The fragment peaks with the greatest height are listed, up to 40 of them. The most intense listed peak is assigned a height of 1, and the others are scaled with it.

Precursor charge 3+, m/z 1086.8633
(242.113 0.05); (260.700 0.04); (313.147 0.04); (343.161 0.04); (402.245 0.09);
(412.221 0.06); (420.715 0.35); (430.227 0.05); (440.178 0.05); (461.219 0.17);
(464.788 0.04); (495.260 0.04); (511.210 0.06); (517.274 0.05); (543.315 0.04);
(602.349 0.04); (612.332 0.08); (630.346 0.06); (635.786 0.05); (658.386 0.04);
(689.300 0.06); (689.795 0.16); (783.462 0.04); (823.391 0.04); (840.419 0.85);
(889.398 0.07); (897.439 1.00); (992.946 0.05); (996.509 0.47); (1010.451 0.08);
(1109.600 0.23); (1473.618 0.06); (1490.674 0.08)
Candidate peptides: {"VATGTTVC[Carbamidomethyl]NGGC[Carbamidomethyl]QAIADTGTTLIVGPPEDVQR": "90%"}
Molecular formula: C134H224N40O50S2 | Calculated mass: 3257.5656 Da | Mass error: +0.7 ppm | Bonds covered: 9 of 31 | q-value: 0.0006 | Protein match: Peptidase A1 domain-containing protein (TRIADDRAFT_36922, B3RK44) | Observed mass: 3257.568 Da | Order not shown by the fragments: V1-T5, T6-V7, C8-I15, A16-L22, P26-E28, V30-R32
Fragment matches:
(242.113 0.05) [?]; (260.700 0.04) [?]; (313.147 0.04) [?]; (343.161 0.04) [int. DVQ]; (402.245 0.09) [y3+];
(412.221 0.06) [b5-H2O+]; (420.715 0.35) [y7++]; (430.227 0.05) [b5+]; (440.178 0.05) [?]; (461.219 0.17) [?];
(464.788 0.04) [?]; (495.260 0.04) [?]; (511.210 0.06) [?]; (517.274 0.05) [y4+]; (543.315 0.04) [?];
(602.349 0.04) [a7+]; (612.332 0.08) [b7-H2O+]; (630.346 0.06) [b7+]; (635.786 0.05) [?]; (658.386 0.04) [?];
(689.300 0.06) [?]; (689.795 0.16) [?]; (783.462 0.04) [?]; (823.391 0.04) [y7-NH3+]; (840.419 0.85) [y7+];
(889.398 0.07) [?]; (897.439 1.00) [y8+]; (992.946 0.05) [?]; (996.509 0.47) [y9+]; (1010.451 0.08) [?];
(1109.600 0.23) [y10+]; (1473.618 0.06) [?]; (1490.674 0.08) [b15+]

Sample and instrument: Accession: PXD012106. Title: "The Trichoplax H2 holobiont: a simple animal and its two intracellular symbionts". Taxon: Trichoplax sp. H2. Sample conditions: material: whole animals. The digest was prepared with trypsin. Precursors were fragmented using HCD; instrument: Q Exactive.